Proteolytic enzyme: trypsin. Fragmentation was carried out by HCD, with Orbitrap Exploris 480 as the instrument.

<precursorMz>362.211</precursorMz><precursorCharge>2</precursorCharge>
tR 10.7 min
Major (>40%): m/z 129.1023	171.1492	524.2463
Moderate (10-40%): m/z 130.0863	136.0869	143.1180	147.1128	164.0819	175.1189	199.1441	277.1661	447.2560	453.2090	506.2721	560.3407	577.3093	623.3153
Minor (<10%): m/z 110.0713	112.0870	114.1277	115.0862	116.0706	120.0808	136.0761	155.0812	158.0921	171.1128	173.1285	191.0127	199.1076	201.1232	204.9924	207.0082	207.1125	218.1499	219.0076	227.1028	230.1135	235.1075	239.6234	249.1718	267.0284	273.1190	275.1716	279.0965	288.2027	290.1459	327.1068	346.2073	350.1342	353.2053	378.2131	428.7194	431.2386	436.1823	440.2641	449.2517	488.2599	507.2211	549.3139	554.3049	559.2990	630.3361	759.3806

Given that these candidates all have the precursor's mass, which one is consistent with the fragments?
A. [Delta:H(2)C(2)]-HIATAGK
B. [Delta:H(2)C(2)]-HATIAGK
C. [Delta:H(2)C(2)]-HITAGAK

[Delta:H(2)C(2)]-HITAGAK, labeled C.

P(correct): 90%
Peaks accounted for:
m/z 147.1128: y1
m/z 218.1499: y2
m/z 275.1716: y3
m/z 346.2073: y4
m/z 447.2560: y5
m/z 560.3407: y6
m/z 164.0819: b1
m/z 277.1661: b2
m/z 378.2131: b3
m/z 449.2517: b4
m/z 506.2721: b5
m/z 577.3093: b6
m/z 129.1023: y1-H2O
m/z 130.0863: y1-NH3
m/z 201.1232: y2-NH3
m/z 431.2386: b4-H2O
m/z 488.2599: b5-H2O
m/z 559.2990: b6-H2O
m/z 136.0869: a1
m/z 249.1718: a2
m/z 549.3139: a6
m/z 353.2053: parent-H2O²⁺
m/z 230.1135: int TAG
m/z 110.0713: imm H